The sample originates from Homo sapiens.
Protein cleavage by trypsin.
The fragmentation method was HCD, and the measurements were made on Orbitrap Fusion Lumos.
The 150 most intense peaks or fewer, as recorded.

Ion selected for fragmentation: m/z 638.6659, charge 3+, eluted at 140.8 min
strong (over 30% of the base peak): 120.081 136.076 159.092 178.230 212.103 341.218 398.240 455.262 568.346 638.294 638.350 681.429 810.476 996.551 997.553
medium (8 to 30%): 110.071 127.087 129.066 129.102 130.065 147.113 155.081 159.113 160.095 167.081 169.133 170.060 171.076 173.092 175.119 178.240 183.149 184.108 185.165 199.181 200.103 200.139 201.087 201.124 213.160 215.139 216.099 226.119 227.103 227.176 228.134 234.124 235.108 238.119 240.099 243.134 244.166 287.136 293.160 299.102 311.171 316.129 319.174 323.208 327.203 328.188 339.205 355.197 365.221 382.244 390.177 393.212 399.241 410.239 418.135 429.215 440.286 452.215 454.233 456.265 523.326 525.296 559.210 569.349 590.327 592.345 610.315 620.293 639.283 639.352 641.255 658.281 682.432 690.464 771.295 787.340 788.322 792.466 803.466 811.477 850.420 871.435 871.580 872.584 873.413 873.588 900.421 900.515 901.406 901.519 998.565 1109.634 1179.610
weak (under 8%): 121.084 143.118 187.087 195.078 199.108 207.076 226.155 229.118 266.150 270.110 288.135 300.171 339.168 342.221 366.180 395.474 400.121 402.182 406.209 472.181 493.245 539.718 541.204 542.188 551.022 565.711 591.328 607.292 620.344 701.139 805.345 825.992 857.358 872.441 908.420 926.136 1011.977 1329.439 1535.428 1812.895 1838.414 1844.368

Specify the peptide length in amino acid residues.
The peptide is 17 residues long.

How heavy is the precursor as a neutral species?
Taking the proton mass 1.00728 off the m/z and then multiplying by 3 gives 1912.976 Da.

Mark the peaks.
y1 147.11
y2 244.17
y3 341.22
y4 398.24
y5 455.26
y5(2+) 228.13
y6 568.35
y7 681.43
y8 810.48
y9 996.55
y10 1109.63
b6 658.28
b7 805.35
y1-H2O 129.10
y2-H2O 226.16
y3-H2O 323.21
y8-H2O 792.47
y11-NH3(2+) 620.34
b6-NH3 641.26
b7-H2O 787.34
b7-NH3 788.32
b8-H2O 900.42
b8-NH3 901.41
a2 159.11
int. GP-CO 127.09
int. GP 155.08
int. LI-CO 199.18
int. GGP 212.10
int. EL-CO 215.14
int. LI 227.18
int. EL 243.13
int. WE-CO 288.14
int. LW 300.17
int. WE 316.13
int. NQF 390.18
int. LWE 429.22
int. NDNQ 472.18
imm(F) 120.08
imm(W) 159.09
imm(F) isotope 121.08
imm(W) isotope 160.10
y3 isotope 342.22
y4 isotope 399.24
y5 isotope 456.27
y6 isotope 569.35
y7 isotope 682.43
y8 isotope 811.48
y9 isotope 997.55
y9 2nd isotope 998.57

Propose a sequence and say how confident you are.
VSNDNQFLWELIGGPPK (0.99)

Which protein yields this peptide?
Thrombospondin-2 (THBS2, P35442), residues 297 to 313.

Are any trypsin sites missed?
Zero missed sites.